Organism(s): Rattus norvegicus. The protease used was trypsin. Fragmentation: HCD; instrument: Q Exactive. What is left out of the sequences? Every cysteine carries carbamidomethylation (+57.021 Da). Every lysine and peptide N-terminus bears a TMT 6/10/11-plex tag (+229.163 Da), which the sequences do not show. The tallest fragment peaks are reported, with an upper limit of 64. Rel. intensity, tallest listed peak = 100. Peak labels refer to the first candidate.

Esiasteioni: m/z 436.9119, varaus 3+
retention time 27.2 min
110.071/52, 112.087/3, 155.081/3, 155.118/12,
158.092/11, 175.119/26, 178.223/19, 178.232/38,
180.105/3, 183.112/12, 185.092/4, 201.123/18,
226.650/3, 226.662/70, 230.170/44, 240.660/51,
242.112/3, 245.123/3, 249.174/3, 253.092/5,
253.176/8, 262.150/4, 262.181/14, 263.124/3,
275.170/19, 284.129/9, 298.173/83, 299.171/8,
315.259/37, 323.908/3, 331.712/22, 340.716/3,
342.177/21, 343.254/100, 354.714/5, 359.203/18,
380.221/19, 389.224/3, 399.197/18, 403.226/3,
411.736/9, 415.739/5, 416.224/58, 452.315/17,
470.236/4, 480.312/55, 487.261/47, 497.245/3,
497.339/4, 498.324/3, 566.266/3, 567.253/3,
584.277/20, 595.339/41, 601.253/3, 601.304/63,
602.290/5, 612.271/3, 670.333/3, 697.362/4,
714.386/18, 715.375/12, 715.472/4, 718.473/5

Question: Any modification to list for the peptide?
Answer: Yes, this peptide has deamidation on N3.

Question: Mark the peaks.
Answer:
| m/z | ion |
|---|---|
| 343.254 | b(1) |
| 298.173 | b(3)++ |
| 601.304 | y(6) |
| 416.224 | y(4) |
| 480.312 | b(2) |
| 110.071 | imm(H) |
| 240.660 | b(2)++ |
| 487.261 | y(5) |
| 230.170 | whole tag |
| 595.339 | b(3) |
| 315.259 | a(1) |
| 175.119 | y(1) |
| 342.177 | y(3)-NH3 |
| 584.277 | y(6)-NH3 |
| 399.197 | y(4)-NH3 |
| 359.203 | y(3) |
| 714.386 | y(7) |
| 452.315 | a(2) |
| 158.092 | y(1)-NH3 |
| 411.736 | b(5)++ |
| 299.171 | internal LNA |
| 354.714 | b(4)++ |
| 253.092 | internal HN(+0.98) |
| 262.150 | y(2) |
| 697.362 | y(7)-NH3 |
| 470.236 | y(5)-NH3 |
| 185.092 | internal PS |
| 180.105 | y(3)++ |
| 242.112 | internal GPS |
| 112.087 | imm(R-NH3) |
| 403.226 | b(5)-NH3++ |
| 245.123 | y(2)-NH3 |
| 155.081 | internal GP |

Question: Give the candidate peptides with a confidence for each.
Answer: LHN(+0.98)LNAGPSR
Confidence: confident, 99%
Competing matches: n/a

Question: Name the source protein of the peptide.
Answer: Glycerol-3-phosphate dehydrogenase, mitochondrial (Gpd2, P35571), residues 454 to 463.

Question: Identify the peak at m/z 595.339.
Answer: Ion: b(3). m/z: 595.339. Corresponds to the first 3 residues (LHN), charge 1+.

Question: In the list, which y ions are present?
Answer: y1, y2, y3, y4, y5, y6 and y7.